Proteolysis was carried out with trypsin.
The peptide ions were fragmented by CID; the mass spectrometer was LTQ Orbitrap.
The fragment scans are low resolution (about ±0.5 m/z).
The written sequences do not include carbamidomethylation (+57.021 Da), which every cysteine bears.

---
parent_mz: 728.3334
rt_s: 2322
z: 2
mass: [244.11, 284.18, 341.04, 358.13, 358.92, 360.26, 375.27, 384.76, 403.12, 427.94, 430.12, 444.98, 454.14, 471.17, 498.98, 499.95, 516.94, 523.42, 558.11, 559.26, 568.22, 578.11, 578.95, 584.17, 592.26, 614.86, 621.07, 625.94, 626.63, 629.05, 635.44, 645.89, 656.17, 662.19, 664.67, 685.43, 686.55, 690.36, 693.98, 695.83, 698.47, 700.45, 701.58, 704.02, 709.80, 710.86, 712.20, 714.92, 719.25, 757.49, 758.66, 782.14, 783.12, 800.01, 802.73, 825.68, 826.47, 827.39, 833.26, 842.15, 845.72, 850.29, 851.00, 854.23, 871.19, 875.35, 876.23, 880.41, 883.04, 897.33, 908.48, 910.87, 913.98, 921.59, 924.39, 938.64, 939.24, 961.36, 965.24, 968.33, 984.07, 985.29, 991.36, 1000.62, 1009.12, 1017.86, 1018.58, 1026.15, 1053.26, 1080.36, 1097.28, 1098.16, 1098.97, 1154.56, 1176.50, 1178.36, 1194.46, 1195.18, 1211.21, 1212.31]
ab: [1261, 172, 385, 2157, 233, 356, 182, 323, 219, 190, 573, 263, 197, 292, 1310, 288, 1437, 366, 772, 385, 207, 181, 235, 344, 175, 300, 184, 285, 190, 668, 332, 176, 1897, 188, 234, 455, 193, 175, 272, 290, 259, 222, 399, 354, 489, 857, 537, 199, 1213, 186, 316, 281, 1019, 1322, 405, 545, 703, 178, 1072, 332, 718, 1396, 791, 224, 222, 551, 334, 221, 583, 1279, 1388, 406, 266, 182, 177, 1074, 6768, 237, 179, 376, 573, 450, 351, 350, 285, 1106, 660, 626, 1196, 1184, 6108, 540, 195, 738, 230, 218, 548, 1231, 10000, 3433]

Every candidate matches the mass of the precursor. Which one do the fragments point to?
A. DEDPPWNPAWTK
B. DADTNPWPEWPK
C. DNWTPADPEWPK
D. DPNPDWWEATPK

B

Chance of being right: 99%
Ions assigned:
y2 244.11
b4 403.12
y3 430.12
b5-H2O 498.98
b5 516.94
y5 656.17
parent-H2O^2 719.25
b7-H2O 782.14
b7-NH3 783.12
b7 800.01
y6 842.15
b8 897.33
y7 939.24
b9-NH3 1009.12
b9 1026.15
y8 1053.26
b10-H2O 1194.46
b10-NH3 1195.18